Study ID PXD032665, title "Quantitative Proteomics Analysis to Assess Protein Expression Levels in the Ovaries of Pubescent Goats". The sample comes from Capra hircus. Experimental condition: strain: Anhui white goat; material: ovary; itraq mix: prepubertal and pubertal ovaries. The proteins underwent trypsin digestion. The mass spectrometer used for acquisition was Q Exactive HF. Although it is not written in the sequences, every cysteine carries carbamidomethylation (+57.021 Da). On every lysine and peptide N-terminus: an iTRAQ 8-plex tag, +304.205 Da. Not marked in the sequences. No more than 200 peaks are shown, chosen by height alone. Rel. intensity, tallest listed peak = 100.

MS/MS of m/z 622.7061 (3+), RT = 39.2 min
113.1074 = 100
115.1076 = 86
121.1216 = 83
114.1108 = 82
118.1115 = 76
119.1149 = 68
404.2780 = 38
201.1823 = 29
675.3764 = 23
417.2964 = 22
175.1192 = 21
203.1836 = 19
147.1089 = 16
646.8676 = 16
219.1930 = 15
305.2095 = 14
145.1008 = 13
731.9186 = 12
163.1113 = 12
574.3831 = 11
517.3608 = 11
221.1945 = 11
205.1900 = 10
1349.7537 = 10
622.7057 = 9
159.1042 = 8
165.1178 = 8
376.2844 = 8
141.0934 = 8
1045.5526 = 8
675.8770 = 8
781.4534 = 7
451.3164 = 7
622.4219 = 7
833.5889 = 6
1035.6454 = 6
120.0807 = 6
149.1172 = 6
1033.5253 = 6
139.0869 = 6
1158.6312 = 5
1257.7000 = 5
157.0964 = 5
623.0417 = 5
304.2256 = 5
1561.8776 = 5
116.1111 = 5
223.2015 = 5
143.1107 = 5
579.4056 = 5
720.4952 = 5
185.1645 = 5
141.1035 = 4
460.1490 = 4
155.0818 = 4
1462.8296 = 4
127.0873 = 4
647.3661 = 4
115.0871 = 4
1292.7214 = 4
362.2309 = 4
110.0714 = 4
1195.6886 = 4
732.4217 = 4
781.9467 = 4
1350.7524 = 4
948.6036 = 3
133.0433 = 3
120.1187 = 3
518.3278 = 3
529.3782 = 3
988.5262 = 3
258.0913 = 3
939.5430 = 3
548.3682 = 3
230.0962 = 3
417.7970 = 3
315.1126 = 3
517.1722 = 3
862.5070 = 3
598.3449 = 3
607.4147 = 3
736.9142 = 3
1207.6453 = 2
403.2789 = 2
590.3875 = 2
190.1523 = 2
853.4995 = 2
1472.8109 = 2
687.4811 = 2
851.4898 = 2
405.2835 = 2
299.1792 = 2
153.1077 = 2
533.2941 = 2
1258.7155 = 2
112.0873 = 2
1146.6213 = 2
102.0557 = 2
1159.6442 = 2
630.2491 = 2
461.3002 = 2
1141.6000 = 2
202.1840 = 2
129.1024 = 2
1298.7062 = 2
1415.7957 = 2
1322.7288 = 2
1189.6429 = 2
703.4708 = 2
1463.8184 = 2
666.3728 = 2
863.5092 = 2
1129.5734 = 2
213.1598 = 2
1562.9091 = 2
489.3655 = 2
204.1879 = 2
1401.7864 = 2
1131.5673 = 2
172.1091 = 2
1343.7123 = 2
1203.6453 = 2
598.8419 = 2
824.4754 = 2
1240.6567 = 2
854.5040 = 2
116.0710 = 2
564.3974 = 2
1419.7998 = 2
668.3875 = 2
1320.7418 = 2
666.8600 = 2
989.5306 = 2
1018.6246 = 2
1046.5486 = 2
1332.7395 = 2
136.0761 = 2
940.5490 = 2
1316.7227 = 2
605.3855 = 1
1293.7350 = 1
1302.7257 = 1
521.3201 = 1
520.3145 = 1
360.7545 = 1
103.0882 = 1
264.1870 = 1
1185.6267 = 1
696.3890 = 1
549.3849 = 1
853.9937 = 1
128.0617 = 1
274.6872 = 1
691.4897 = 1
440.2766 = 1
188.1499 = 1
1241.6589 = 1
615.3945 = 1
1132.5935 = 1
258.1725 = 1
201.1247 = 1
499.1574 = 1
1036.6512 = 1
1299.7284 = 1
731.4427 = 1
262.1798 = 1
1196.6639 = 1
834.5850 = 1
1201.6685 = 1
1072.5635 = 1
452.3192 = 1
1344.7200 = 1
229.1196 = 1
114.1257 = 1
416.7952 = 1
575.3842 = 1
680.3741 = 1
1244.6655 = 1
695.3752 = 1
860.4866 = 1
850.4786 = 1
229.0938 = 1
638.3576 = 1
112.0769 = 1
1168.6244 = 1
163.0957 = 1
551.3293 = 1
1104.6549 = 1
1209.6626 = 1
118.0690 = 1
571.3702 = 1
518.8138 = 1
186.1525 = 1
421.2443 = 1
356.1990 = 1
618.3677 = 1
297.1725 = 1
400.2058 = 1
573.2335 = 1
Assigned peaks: 175.1192 y1, 607.4147 y2, 720.4952 y3, 360.7545 y3^2, 833.5889 y4, 417.2964 y4^2, 948.6036 y5, 1035.6454 y6, 518.3278 y6^2, 1195.6886 y7, 598.3449 y7^2, 1292.7214 y8, 646.8676 y8^2, 1349.7537 y9, 675.3764 y9^2, 1462.8296 y10, 731.9186 y10^2, 404.2780 b1, 517.3608 b2, 574.3831 b3, 1033.5253 b7, 1146.6213 b8, 590.3875 y2-17, 703.4708 y3-17, 1018.6246 y6-17, 638.3576 y8-17^2, 1332.7395 y9-17, 666.3728 y9-18^2, 666.8600 y9-17^2, 376.2844 a1, 489.3655 a2, 622.7057 precursor^3, 315.1126 int(GPC), 460.1490 int(PCSD), 573.2335 int(PCSDI), 112.0873 R-17 immonium, 133.0433 C(cam) immonium, 305.2095 whole tag, 113.1074 reporter, 114.1108 reporter, 115.1076 reporter, 116.1111 reporter, 118.1115 reporter, 119.1149 reporter, 120.1187 reporter, 121.1216 reporter, 405.2835 b1 isotope, 417.7970 y4^2 isotope, 575.3842 b3 isotope, 598.8419 y7^2 isotope, 623.0417 precursor^3 isotope, 647.3661 y8^2 isotope, 675.8770 y9^2 isotope, 732.4217 y10^2 isotope, 834.5850 y4 isotope, 1036.6512 y6 isotope, 1293.7350 y8 isotope, 1350.7524 y9 isotope
Rank 1: VLGPCSDILKR
Est. probability: 99%
Not ruled out: -
Elemental formula: C68[13C]14H144N22[15N]2O22S
Theoretical neutral mass: 1865.1018 Da
Share of listed intensity explained: 65%
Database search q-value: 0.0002